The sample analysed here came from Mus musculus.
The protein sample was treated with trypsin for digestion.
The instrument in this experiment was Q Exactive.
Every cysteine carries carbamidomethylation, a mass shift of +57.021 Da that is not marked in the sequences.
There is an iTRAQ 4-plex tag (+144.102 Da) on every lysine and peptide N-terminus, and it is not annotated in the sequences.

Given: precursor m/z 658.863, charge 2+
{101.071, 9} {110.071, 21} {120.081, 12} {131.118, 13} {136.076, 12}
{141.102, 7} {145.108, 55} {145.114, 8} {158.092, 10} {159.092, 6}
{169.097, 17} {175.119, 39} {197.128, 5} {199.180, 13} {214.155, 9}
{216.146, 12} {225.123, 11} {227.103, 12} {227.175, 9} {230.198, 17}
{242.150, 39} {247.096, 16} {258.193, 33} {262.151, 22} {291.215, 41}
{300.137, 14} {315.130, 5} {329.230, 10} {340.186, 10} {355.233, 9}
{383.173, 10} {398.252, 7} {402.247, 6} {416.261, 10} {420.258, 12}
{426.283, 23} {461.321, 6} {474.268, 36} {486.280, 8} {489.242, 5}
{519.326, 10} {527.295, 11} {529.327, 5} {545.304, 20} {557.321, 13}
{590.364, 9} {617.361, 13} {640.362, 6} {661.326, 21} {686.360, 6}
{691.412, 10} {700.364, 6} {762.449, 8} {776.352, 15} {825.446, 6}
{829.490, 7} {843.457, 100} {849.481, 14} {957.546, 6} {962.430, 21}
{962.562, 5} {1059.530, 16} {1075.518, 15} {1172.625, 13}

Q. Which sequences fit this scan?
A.
#1 ITDPEILESR	99%

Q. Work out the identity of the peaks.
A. y7+ 843.457; whole tag 145.108; y1+ 175.119; b3+ 474.268; b1+ 258.193; y2+ 262.151; a1+ 230.198; y9+ 1059.530; y5+ 617.361; int. PEI 340.186; y1-NH3+ 158.092; b5+ 700.364; y7-H2O+ 825.446

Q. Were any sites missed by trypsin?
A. There are none.

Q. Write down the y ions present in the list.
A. y1, y2, y5, y7 and y9.

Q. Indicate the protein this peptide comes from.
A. 5-oxoprolinase (Oplah, Q8K010), residues 1145 to 1154.

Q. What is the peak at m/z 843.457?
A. The annotation at m/z 843.457 is y7+, which stands for the last 7 residues (PEILESR), charge 1+.